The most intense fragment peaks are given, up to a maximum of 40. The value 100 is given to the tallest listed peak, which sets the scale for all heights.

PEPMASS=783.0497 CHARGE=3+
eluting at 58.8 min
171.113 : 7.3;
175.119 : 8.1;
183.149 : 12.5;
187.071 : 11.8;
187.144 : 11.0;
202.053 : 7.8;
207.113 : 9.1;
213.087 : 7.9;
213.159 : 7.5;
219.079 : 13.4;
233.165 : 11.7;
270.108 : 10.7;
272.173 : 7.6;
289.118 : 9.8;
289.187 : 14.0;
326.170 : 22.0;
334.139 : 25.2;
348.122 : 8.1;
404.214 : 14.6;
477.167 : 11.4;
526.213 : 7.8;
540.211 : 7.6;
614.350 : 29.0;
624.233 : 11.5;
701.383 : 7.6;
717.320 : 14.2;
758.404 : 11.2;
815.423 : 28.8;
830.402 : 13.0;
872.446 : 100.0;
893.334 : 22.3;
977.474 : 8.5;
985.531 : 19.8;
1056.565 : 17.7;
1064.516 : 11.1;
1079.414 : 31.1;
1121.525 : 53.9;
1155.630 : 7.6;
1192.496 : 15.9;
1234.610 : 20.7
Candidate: AM(+15.99)EEFGPDWIVAIGGGSPIDAAK (0.99)
Chemical formula: C105H159N25O34S | Share of listed intensity explained: 68% | Cleavages seen: 16 of 22 | Order not fixed by the main ion series: A1-M2, G6-D8, P18-I19, A21-K23
Explained peaks: 171.113 [int(VA)]; 187.071 [int(DA)]; 213.087 [int(PD)]; 213.159 [int(IV)]; 219.079 [b2]; 270.108 [int(GPD)]; 289.187 [y3]; 326.170 [int(PID)]; 334.139 [int(EFG)]; 348.122 [b3]; 404.214 [y4]; 477.167 [b4]; 614.350 [y6]; 624.233 [b5]; 701.383 [y7]; 758.404 [y8]; 815.423 [y9]; 872.446 [y10]; 893.334 [b8]; 985.531 [y11]; 1056.565 [y12]; 1079.414 [b9]; 1155.630 [y13]; 1192.496 [b10]

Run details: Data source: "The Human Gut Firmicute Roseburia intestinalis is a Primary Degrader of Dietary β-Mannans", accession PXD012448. The material is from Roseburia intestinalis L1-82. Sample conditions: strain: L1-82; genome: PRJNA30005; medium: YCFA with 0.5% acetylated galactoglucomannan; time: mid-exponential phase. Digestion was done with trypsin. Tandem mass spectra were obtained on Q Exactive by means of HCD fragmentation.